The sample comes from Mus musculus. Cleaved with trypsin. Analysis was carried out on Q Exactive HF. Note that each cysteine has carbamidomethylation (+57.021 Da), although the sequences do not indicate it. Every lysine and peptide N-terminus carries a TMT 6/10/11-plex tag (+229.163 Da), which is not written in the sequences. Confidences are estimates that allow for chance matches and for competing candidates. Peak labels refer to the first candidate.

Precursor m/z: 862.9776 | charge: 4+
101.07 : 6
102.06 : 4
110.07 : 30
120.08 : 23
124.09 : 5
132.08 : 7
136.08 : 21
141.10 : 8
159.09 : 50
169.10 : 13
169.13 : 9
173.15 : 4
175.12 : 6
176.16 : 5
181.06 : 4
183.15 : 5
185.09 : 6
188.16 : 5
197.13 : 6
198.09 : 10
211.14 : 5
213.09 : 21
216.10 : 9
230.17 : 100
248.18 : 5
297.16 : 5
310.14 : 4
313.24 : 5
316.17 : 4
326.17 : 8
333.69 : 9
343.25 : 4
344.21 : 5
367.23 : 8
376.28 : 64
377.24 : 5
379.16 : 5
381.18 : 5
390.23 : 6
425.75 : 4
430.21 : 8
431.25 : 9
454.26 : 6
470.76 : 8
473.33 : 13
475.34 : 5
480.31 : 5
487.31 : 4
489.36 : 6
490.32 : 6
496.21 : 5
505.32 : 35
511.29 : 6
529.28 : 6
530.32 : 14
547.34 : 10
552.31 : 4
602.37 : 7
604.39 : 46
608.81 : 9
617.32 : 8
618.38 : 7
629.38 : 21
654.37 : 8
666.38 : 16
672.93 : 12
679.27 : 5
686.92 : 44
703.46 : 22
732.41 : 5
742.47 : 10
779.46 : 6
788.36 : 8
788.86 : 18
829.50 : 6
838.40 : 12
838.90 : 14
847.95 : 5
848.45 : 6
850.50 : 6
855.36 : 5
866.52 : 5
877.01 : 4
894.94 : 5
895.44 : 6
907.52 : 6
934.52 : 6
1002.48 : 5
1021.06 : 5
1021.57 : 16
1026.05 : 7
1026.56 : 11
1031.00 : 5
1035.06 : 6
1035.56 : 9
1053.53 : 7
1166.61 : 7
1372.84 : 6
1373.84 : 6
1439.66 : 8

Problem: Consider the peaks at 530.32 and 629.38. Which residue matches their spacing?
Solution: They sit 99.06 apart, and that matches valine (V) (residue mass 99.07).

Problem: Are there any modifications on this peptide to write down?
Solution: No modification to report.

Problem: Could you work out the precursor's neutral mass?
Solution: 3447.881 Da, which is the difference m/z − 1.00728 multiplied by 4.

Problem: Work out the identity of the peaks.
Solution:
376.28 y1
505.32 y2
604.39 y3
703.46 y4
866.52 y5
344.21 b1
431.25 b2
530.32 b3
629.38 b4
742.47 b5
829.50 b6
1372.84 b8
686.92 b8²⁺
877.01 b12²⁺
934.52 b13²⁺
1035.06 b16²⁺
487.31 y2-H2O
1026.05 b16-H2O²⁺
1026.56 b16-NH3²⁺
379.16 int. TNY
381.18 int. PPAD
496.21 int. PPADD
102.06 imm. E
136.08 imm. Y
159.09 imm. W
230.17 cleaved tag
1035.56 b16²⁺ M+1
1373.84 b8 M+1

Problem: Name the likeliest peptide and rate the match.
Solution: NSVVISWKPPADDGGSWITNYVVEK
Probability: 99%

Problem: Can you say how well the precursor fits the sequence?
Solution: Computed m/z 862.9734, giving +4.8 ppm error.